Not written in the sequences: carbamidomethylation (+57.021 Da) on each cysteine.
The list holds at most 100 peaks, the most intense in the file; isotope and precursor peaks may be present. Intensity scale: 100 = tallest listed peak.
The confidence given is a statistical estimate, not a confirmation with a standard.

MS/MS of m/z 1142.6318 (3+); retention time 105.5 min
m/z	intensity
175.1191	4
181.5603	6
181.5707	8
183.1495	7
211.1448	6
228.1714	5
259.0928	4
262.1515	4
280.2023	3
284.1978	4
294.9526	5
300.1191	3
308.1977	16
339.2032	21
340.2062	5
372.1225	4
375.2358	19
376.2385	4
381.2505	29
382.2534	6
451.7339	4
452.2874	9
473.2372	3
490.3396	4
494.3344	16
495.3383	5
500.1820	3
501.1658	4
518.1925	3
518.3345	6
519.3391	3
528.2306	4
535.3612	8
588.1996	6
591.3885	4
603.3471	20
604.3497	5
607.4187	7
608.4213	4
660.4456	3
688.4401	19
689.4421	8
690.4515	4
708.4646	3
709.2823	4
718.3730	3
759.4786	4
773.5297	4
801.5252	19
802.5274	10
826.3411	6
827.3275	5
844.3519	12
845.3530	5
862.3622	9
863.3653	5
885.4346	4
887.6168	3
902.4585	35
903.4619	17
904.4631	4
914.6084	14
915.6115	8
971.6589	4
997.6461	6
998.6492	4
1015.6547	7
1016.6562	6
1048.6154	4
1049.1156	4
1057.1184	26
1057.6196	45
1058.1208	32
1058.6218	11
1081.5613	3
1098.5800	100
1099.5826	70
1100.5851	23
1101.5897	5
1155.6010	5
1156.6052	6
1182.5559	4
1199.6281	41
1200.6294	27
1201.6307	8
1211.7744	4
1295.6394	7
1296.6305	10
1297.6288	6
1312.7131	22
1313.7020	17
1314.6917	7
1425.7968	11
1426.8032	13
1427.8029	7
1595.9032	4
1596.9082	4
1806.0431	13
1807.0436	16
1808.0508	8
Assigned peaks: 175.12 = y1, 183.15 = internal-PL-CO, 211.14 = internal-PL, 259.09 = internal-EE, 262.15 = y2, 284.20 = internal-LK(ac), 300.12 = internal-PSD, 308.20 = internal-IPP, 339.20 = internal-PLQ, 340.21 = internal-PLQ isotope, 372.12 = b3-NH3, 375.24 = y3, 376.24 = y3 isotope, 381.25 = internal-K(ac)PL, 382.25 = internal-K(ac)PL isotope, 451.73 = y8++, 452.29 = internal-PLQI, 473.24 = y4-NH3, 494.33 = internal-LPLK(ac), 495.34 = internal-LPLK(ac) isotope, 500.18 = b4-H2O, 501.17 = b4-NH3, 518.19 = b4, 518.33 = internal-PPLPL, 519.34 = internal-PPLPL isotope, 528.23 = internal-PSDID, 588.20 = b5-NH3, 591.39 = internal-PLPLK(ac), 603.35 = y5, 604.35 = y5 isotope, 607.42 = internal-PLK(ac)LL, 608.42 = internal-PLK(ac)LL isotope, 688.44 = internal-PPLPLK(ac), 689.44 = internal-PPLPLK(ac) isotope, 690.45 = internal-PPLPLK(ac) 2nd isotope, 708.46 = internal-PLK(ac)LLT, 718.37 = y6, 844.35 = b7-H2O, 845.35 = b7-H2O isotope, 862.36 = b7, 863.37 = b7 isotope, 885.43 = y8-NH3, 902.46 = y8, 903.46 = y8 isotope, 904.46 = y8 2nd isotope, 1048.62 = y19-NH3++, 1049.12 = y19-NH3++ isotope, 1057.12 = y19++, 1057.62 = y19++ isotope, 1058.12 = y19++ 2nd isotope, 1058.62 = y19++ 3rd isotope, 1081.56 = y10-NH3, 1098.58 = y10, 1099.58 = y10 isotope, 1100.59 = y10 2nd isotope, 1101.59 = y10 3rd isotope, 1182.56 = b10-H2O, 1199.63 = y11, 1200.63 = y11 isotope, 1201.63 = y11 2nd isotope, 1295.64 = b11-H2O, 1312.71 = y12, 1425.80 = y13, 1426.80 = y13 isotope, 1427.80 = y13 2nd isotope, 1595.90 = y14, 1596.91 = y14 isotope, 1806.04 = y16, 1807.04 = y16 isotope, 1808.05 = y16 2nd isotope
Rank 1: QMEESSK(ac)PLQIPPLPLK(ac)LLTPVPSDIDISR
ID confidence: strong
Formula: C154H257N37O48S
Mass error: +6.1 ppm
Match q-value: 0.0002
Protein: C-1-tetrahydrofolate synthase, cytoplasmic (ADE3, P07245)
Location: 299-328
Taxon: Saccharomyces cerevisiae
Measured neutral mass: 3424.874 Da
Order not fixed by the main ion series: Q1-E4, S5-K7, P8-I11, P12-L14, P15-L16, P21-V22, P23-S24, I26-D27

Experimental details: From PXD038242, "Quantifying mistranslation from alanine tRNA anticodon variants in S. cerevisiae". Organism of origin: Saccharomyces cerevisiae. Experimental condition: material: cells; medium: medium lacking leucine and uracil. Enzyme used for proteolysis: trypsin. Instrument: Orbitrap Eclipse, HCD.